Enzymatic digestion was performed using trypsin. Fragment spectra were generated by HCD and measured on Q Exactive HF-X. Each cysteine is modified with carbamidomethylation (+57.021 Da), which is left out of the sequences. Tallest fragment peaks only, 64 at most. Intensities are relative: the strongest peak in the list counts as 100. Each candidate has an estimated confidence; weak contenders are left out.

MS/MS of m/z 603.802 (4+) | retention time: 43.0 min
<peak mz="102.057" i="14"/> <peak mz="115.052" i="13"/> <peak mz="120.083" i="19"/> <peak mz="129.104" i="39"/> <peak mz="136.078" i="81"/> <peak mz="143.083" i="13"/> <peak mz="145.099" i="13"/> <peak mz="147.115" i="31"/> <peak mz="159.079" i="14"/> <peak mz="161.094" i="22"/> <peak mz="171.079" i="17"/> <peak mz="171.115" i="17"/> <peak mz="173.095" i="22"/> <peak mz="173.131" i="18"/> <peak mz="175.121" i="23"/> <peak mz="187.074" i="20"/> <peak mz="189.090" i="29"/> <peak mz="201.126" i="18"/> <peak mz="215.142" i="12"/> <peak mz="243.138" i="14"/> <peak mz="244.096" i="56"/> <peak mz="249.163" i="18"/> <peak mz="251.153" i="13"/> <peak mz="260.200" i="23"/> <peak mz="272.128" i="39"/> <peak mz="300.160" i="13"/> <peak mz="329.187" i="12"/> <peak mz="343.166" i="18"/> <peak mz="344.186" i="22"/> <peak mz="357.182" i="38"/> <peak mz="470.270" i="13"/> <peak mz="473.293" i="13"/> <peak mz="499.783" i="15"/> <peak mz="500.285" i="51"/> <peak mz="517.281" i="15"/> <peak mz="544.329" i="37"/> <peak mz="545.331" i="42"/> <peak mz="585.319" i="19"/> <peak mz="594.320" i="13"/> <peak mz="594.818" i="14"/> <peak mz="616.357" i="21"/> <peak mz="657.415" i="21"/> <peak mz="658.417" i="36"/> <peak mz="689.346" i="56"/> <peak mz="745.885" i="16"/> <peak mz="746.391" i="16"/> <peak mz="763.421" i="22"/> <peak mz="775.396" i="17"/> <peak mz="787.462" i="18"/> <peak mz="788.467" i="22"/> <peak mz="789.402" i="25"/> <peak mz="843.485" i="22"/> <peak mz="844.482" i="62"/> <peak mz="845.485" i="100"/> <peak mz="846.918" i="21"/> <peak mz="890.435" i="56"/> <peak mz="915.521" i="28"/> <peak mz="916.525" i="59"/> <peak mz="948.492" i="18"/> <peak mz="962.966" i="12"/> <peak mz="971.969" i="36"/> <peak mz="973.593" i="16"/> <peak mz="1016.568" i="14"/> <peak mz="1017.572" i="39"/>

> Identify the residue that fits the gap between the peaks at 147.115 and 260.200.
Gap of 113.085 observed, consistent with residue mass 113.084 for leucine or isoleucine (L/I).

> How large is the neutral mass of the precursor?
2411.179 Da, calculated as (m/z − 1.00728) × 4.

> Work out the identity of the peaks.
147.115 is y1+ +K, 260.200 is y2+ +I, 948.492 is y8+, 689.346 is y12++, 745.885 is y13++ +L, 789.402 is y14++ +S, 846.918 is y15++ +D, 890.435 is y16++ +S, 971.969 is y17++ +Y, 171.115 is b2+ +IG, 357.182 is b4+ +GE, 470.270 is b5+ +L, 129.104 is y1-H2O+, 594.320 is y10-H2O++, 962.966 is y17-H2O++, 329.187 is a4+, 244.096 is internal-GGE, 300.160 is internal-GEL, 102.057 is E immonium, 136.078 is Y immonium, 594.818 is y10-H2O++ 13C, 746.391 is y13++ 13C

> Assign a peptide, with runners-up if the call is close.
IGGELYSDSLGDEKHDTATYIK
Probability: 0.99

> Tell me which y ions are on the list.
y1, y2, y8, y12, y13, y14, y15, y16 and y17.

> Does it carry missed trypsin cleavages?
Yes: after K14 (1 in all).

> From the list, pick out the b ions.
b2, b4 and b5.